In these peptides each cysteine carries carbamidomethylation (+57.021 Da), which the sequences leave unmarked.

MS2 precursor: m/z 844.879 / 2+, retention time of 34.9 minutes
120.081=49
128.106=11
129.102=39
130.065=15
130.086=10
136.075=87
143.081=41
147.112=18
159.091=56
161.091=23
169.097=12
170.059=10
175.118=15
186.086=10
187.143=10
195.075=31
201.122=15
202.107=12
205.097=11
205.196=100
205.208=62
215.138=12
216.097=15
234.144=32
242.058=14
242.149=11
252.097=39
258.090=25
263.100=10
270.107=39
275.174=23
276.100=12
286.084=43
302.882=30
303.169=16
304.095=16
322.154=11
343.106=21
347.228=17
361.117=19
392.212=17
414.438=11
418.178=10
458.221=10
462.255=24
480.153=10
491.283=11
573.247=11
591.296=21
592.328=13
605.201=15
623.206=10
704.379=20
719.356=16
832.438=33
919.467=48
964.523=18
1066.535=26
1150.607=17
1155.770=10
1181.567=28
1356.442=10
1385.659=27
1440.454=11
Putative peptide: (+42.01)-TCGFDFSGALEDISK
Assignment confidence: highly likely, 85%
Formula: C73H109N17O27S
Theoretical neutral mass: 1687.7400 Da
Backbone bonds with an ion: 12 of 14
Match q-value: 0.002
Neutral mass: 1687.743 Da
Residues whose order the peaks leave open: T1-C2, G8-A9
Annotated peaks: 147.112 [y1], 234.144 [y2], 347.228 [y3], 462.255 [y4], 591.296 [y5], 704.379 [y6], 832.438 [y8], 919.467 [y9], 1066.535 [y10], 1181.567 [y11], 1385.659 [y13], 304.095 [b2], 361.117 [b3], 623.206 [b5], 129.102 [y1-H2O], 130.086 [y1-NH3], 286.084 [b2-H2O], 343.106 [b3-H2O], 605.201 [b5-H2O], 276.100 [a2], 216.097 [internal-SGA], 242.149 [internal-GAL], 480.153 [internal-CGFD], 120.081 [F immonium]

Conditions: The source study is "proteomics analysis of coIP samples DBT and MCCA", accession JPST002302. organism=Mus musculus. Conditions of this sample: genotype: wild type; treatment: anti-MCCA antibody pull-down. enzyme=trypsin. These are HCD spectra acquired on Q Exactive.